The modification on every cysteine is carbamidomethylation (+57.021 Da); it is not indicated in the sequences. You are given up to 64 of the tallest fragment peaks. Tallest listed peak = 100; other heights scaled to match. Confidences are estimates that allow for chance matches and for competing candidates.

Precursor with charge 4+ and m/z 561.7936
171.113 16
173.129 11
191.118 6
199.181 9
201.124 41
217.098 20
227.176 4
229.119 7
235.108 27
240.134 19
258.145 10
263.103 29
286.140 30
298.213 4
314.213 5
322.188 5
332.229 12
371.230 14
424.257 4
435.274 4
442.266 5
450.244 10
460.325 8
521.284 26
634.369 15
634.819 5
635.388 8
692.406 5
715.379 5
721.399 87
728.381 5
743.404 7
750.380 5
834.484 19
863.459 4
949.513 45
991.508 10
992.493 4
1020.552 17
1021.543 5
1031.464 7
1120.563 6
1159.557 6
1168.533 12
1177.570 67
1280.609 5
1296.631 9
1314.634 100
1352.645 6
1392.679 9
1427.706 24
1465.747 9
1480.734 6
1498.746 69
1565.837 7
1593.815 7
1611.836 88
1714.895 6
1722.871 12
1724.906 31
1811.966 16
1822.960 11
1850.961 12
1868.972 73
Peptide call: FDLGSLLALHGEGS[Formyl]TEEKGKK
Match confidence: possible, 50%
Could also be: FDLGSLLALHGEGST[Formyl]EEKGKK, unlikely, 35%
The doubt is over which residue is modified.
Protein's organism: Candida albicans; Neutral mass: 2243.145 Da
Peak identities, taking the likeliest candidate:
332.23: y3
460.33: y4
991.51: y9
1177.57: y11
1314.63: y12
1427.71: y13
1498.75: y14
1611.84: y15
1724.91: y16
1811.97: y17
1868.97: y18
263.10: b2
1159.56: y11-H2O
1296.63: y12-H2O
1480.73: y14-H2O
1593.82: y15-H2O
1850.96: y18-H2O
235.11: a2
171.11: internal LG
173.13: internal SL-CO
199.18: internal LL-CO
201.12: internal SL
227.18: internal LL
229.12: internal DL
240.13: internal EK-H2O
258.15: internal EK
286.14: internal DLG
298.21: internal LLA
322.19: internal ALH
371.23: internal LGSL
435.27: internal LALH

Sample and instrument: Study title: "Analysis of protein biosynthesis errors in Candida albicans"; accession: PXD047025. The sample was prepared from Candida albicans. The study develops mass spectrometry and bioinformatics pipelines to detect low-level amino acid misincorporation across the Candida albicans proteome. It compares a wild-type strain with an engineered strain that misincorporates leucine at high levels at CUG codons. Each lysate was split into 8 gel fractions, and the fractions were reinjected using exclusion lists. Sample details: strain: T0; genotype: wild type; material: cells; medium: YPD; time: exponential phase (OD 1.0-1.5). The sample was digested using trypsin. Instrument of acquisition: Q Exactive.